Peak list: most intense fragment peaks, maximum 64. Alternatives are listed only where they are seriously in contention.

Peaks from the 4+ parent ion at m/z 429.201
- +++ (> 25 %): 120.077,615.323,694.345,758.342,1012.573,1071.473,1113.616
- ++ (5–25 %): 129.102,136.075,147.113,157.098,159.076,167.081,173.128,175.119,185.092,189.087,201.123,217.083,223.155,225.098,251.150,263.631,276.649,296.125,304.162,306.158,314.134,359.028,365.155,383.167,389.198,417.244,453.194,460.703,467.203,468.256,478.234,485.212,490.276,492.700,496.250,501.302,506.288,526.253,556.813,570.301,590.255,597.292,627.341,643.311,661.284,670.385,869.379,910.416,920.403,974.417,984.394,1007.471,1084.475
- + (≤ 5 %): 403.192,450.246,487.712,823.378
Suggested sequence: ASHSLFPSEPAHM(ox)MR (0.85); or ASHSLFPSEPAHMM(ox)R (0.10)
Share of listed intensity explained: 46% | Bonds covered: 11 of 14 | Organism: Sordaria macrospora | Measured neutral mass: 1712.775 Da | Order not shown by the fragments: A1-S2, H3-S4, S8-E9
Ion assignments (best match): b2+ at 159.076; y1+ at 175.119; PSE-H2O internal at 296.125; y2+ at 306.158; PSE internal at 314.134; b4-H2O+ at 365.155; b4+ at 383.167; y3-CH4SO+ at 389.198; y3+ at 453.194; a5+ at 468.256; y8++ at 487.712; b5+ at 496.250; y4-CH4SO+ at 526.253; y4+ at 590.255; y5-CH4SO+ at 597.292; y5+ at 661.284; y6-CH4SO+ at 694.345; y6+ at 758.342; y7-H2O+ at 869.379; y8-CH4SO+ at 910.416; y8+ at 974.417; y9-CH4SO+ at 1007.471; y9+ at 1071.473

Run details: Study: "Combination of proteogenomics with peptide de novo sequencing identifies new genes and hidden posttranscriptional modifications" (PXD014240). Sampled organism(s): Sordaria macrospora. Recorded for this sample: strain: R19027 (wild type); genotype: wild type; genome: PRJNA391581; material: mycelium; time: 7 days; medium: BMM liquid medium; method: trypsin digestion, pH 8. Enzyme used for proteolysis: trypsin.